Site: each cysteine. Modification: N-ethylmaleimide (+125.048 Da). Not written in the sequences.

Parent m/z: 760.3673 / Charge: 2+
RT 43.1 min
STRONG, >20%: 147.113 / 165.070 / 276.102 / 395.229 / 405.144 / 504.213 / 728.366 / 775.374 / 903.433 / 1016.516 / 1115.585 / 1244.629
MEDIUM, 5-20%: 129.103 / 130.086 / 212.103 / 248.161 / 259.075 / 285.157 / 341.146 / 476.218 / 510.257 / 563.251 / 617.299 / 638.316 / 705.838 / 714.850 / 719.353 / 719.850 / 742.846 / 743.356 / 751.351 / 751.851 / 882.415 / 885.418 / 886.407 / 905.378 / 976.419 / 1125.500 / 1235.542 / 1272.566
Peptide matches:
1. M(+15.99)QEVLQHQDFTK (confidence 0.99)
PTMs: oxidation on M1
Formula: C65H102N18O22S
Theoretical neutral mass: 1518.7137 Da
Error: +4.2 ppm
Share of listed intensity explained: 80%
Protein: AT21416p (Past1, Q8T8W3)
Order taken from the database: M1-Q2
Fragment annotation: {"precursor-CH4SO²⁺": 728.366, "y8": 1016.516, "b3": 405.144, "b2": 276.102, "y6": 775.374, "b4": 504.213, "y9": 1115.585, "y10": 1244.629, "y7": 903.433, "y3": 395.229, "y1": 147.113, "precursor-NH3²⁺": 751.851, "y2": 248.161, "y5": 638.316, "y1-H2O": 129.103, "b3-CH4SO": 341.146, "b2-CH4SO": 212.103, "y7-NH3": 886.407, "b9": 1125.500, "b2-NH3": 259.075, "y4": 510.257, "b5": 617.299, "a4": 476.218, "y7-H2O": 885.418, "b10": 1272.566, "b7": 882.415, "b9²⁺": 563.251, "y1-NH3": 130.086}

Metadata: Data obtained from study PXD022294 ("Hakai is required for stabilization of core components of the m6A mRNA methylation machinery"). The material is from Drosophila melanogaster. Sample conditions: strain: S2R+; material: cells; silac mix: Hakai knockdown (heavy) vs lacZ control knockdown (light), forward. Protease used: trypsin. Spectra were acquired by HCD fragmentation; the instrument was Q Exactive Plus.